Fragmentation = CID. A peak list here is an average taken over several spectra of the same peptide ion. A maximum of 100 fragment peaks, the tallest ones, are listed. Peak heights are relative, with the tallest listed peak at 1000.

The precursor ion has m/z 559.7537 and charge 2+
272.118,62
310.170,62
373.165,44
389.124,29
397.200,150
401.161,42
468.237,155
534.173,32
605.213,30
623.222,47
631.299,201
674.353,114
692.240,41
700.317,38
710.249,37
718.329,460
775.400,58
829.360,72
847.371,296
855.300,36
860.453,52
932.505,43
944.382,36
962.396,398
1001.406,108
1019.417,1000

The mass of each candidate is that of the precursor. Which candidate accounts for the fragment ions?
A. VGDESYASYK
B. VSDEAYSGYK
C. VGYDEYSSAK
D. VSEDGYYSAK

Option A. b and y ions matched in the spectrum: 10 for A, 2 for B, 2 for C and 3 for D.

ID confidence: very strong
Peak identities: y2 at 310.170, y3 at 397.200, y4 at 468.237, y5 at 631.299, y6 at 718.329, y7 at 847.371, y8 at 962.396, y9 at 1019.417, b3 at 272.118, b4 at 401.161, y6-H2O at 700.317, y7-H2O at 829.360, y8-H2O at 944.382, y9-H2O at 1001.406, a4 at 373.165, internal-GDES at 389.124